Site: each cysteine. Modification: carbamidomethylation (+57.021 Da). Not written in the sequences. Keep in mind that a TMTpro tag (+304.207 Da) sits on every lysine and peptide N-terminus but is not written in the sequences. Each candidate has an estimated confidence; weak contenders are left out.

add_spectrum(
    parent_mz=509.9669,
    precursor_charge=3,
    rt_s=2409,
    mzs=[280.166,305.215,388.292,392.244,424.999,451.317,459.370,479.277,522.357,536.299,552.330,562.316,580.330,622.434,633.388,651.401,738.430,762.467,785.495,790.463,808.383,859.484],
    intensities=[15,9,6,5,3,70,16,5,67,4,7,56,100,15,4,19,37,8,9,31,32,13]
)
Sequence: SSTPLSEAK
ID confidence: 0.99
Modified residues: only the fixed ones
Elemental formula: C54[13C]14H116N12[15N]4O22
Mass error: -0.8 ppm
Backbone bonds with an ion: 7 of 8
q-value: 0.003
Source protein: Microtubule-associated protein 1B (MAP1B, P46821)
Residues: 742-750
Taxon: Homo sapiens
Order not fixed by the main ion series: P4-L5
Annotated peaks: y1 +K (451.32); y2 +A (522.36); y3 +E (651.40); y4 +S (738.43); b1 +S (392.24); b2 +S (479.28); b3 +T (580.33); b5 +PL (790.46); y3-H2O (633.39); b3-H2O (562.32); b6-H2O (859.48); a3 (552.33); a5 (762.47); cleaved tag (305.22)

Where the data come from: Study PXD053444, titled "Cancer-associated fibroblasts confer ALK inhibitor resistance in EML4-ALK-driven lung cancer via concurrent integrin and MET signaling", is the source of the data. Sample source (organism): Homo sapiens. The sample: run type: fraction series; extract: whole proteome (no phospho-enrichment); tmt channels: vehicle (DMSO) or ALK inhibitor (AL1), monoculture or coculture with fibroblasts, 4 replicates each; fraction: 14. Proteins were subjected to digestion with trypsin. Run on Q Exactive.